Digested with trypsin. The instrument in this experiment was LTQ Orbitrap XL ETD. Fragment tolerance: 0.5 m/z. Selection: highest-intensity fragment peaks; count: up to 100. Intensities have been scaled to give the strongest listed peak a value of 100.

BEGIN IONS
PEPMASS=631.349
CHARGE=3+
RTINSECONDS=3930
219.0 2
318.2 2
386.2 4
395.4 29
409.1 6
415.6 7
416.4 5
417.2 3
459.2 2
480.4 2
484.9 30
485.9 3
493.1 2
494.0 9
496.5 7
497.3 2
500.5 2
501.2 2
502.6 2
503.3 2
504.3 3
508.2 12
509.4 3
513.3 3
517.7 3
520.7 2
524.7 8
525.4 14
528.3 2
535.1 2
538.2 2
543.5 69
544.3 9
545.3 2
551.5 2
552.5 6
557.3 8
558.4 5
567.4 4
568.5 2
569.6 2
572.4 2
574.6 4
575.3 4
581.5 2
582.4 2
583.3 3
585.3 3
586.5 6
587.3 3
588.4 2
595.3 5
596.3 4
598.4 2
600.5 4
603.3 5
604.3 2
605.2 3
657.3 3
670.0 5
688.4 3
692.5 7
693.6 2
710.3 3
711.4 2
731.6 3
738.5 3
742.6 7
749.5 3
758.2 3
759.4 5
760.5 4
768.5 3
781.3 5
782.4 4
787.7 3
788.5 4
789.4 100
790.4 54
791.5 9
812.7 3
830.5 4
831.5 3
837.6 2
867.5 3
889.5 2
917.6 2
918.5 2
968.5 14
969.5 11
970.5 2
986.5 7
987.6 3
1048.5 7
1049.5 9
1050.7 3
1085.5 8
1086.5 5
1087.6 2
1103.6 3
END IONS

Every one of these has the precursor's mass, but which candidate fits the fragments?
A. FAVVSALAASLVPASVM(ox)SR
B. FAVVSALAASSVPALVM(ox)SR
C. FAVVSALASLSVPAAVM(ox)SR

The answer is B.

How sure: 0.99
Explained peaks: 219.0 -> b2 | 318.2 -> b3 | 395.4 -> y7++ | 409.1 -> y3 | 494.0 -> b11-H2O++ | 504.3 -> b5 | 508.2 -> y4 | 509.4 -> y4 iso1 | 543.5 -> b12-H2O++ | 557.3 -> b6-H2O | 575.3 -> b6 | 688.4 -> b7 | 692.5 -> y6 | 693.6 -> y6 iso1 | 759.4 -> b8 | 789.4 -> y7 | 790.4 -> y7 iso1 | 830.5 -> b9 | 917.6 -> b10 | 1085.5 -> b12-H2O | 1086.5 -> b12-H2O iso1 | 1103.6 -> b12